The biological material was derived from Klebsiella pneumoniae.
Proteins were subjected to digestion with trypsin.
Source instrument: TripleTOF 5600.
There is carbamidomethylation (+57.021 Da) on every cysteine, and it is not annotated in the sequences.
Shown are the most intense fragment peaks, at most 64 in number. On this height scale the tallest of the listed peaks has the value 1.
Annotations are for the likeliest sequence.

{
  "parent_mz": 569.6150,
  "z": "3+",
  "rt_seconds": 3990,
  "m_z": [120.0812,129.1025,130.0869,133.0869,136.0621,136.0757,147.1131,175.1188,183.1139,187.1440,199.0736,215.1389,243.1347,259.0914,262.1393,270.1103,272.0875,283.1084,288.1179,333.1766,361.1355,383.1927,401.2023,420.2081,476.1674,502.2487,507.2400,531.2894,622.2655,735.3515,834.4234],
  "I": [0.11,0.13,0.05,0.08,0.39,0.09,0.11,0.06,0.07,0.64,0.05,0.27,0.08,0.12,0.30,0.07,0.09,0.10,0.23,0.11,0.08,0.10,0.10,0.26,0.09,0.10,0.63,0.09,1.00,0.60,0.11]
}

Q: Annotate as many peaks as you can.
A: y1 +K = 147.1131, y2 +D = 262.1393, y3 +A = 333.1766, y4 +S = 420.2081, y5 +S = 507.2400, y6 +N(deam) = 622.2655, y7 +L = 735.3515, y8 +V = 834.4234, b2 +TL = 215.1389, b4 +AD = 401.2023, b5 +T = 502.2487, y1-H2O = 129.1025, y1-NH3 = 130.0869, b4-H2O = 383.1927, a2 = 187.1440, internal-LE = 243.1347, internal-EE = 259.0914, internal-ADT-H2O = 270.1103, internal-ADT = 288.1179, internal-N(deam)SSA = 361.1355

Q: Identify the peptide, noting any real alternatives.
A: TLADTLEEVLN(deam)SSADK
P(correct): 0.99

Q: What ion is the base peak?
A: For m/z 622.2655, the assignment is y6: the last 6 residues (NSSADK), charge 1+.

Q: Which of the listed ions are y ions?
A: y1, y2, y3, y4, y5, y6, y7 and y8.